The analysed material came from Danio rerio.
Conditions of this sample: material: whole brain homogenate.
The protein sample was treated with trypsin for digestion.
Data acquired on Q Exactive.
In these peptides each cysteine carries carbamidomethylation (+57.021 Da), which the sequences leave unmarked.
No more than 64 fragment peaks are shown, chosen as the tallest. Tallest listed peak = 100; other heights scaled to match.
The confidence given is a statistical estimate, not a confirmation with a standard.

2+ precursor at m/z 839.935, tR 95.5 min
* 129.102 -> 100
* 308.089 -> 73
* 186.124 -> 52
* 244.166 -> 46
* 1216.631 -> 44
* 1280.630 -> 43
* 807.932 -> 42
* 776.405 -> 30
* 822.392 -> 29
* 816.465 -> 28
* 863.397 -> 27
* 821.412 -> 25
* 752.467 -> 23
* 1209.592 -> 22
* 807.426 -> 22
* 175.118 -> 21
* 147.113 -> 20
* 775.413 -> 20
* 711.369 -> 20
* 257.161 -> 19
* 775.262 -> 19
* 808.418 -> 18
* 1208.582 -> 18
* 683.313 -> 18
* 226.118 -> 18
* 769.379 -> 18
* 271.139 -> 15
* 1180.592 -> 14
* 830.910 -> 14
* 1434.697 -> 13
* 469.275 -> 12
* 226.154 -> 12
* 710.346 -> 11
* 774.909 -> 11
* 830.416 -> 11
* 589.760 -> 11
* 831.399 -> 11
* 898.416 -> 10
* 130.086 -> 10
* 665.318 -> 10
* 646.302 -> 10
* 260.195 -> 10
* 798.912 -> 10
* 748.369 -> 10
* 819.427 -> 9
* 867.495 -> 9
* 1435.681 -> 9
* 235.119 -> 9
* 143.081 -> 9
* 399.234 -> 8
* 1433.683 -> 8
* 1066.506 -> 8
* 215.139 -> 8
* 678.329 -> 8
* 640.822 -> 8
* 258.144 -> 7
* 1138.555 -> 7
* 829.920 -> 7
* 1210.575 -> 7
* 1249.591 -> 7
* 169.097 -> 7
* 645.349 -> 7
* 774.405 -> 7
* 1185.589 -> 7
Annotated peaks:
y1-H2O	129.102
a3	186.124
y11-CH4SO	1216.631
y11	1280.630
parent-CH4SO²⁺	807.932
y7	816.465
b9	863.397
y7-CH4SO	752.467
y1	147.113
AGK internal	257.161
b4	271.139
b14²⁺	710.346
b12²⁺	589.760
y1-NH3	130.086
b13²⁺	646.302
y2	260.195
b8	748.369
y8-CH4SO	867.495
b2	143.081
b5	399.234
y11²⁺	640.822
Peptide: AAAGKPHDDPAM[Oxidation]LQLK
Chance of being right: 99%
Modifications: oxidation on M12 | Elemental formula: C72H119N21O23S | Share of listed intensity explained: 43% | Protein's organism: Danio rerio | Measured neutral mass: 1677.855 Da